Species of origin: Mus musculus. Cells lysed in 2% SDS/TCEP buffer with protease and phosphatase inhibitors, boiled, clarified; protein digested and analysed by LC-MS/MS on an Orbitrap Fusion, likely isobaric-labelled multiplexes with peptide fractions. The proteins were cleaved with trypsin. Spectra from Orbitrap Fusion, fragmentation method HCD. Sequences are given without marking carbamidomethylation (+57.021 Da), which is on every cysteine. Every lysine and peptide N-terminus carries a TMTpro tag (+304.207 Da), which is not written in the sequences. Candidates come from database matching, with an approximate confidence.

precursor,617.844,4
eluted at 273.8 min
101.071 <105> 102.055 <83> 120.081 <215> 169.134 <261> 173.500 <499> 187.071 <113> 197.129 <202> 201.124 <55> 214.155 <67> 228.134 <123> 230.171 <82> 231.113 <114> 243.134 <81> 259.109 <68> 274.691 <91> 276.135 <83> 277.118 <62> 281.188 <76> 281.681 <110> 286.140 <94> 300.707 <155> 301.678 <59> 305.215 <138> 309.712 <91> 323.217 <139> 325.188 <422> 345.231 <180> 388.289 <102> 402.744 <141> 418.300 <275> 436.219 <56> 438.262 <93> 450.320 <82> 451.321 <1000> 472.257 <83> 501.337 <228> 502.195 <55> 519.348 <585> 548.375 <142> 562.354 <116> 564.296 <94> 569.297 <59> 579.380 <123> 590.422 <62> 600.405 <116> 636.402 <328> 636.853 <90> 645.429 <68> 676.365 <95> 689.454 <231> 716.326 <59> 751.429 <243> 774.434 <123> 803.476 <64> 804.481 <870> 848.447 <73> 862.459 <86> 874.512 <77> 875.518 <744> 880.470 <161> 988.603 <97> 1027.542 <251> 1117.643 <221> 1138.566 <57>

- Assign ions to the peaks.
  451.321,y1
579.380,y2
636.402,y3
751.429,y4
880.470,y5
1027.542,y6
676.365,y9^2
418.300,b1
519.348,b2
689.454,b4
804.481,b5
875.518,b6
988.603,b7
1117.643,b8
562.354,y2-NH3
281.681,y2-NH3^2
862.459,y5-H2O
1138.566,y7-NH3
569.297,y7-H2O^2
501.337,b2-H2O
600.405,b3-H2O
590.422,a3
169.134,int PV-CO
187.071,int AD
197.129,int PV
201.124,int TV
228.134,int VQ
243.134,int LE
259.109,int FE-H2O
276.135,int QF
277.118,int FE
286.140,int VAD
325.188,int PVQ
472.257,int PVQF
716.326,int PVQFED
101.071,imm Q
102.055,imm E
120.081,imm F
305.215,whole tag

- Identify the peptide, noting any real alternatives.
  LTVADALEPVQFEDGQK (99%)

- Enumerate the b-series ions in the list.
  b1, b2, b4, b5, b6, b7 and b8.

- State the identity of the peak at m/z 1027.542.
  mz=1027.542; ion=y6; description=the last 6 residues (FEDGQK), charge 1+

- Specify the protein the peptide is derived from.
  cAMP-dependent protein kinase type I-alpha regulatory subunit (Prkar1a, Q9DBC7), residues 265 to 281.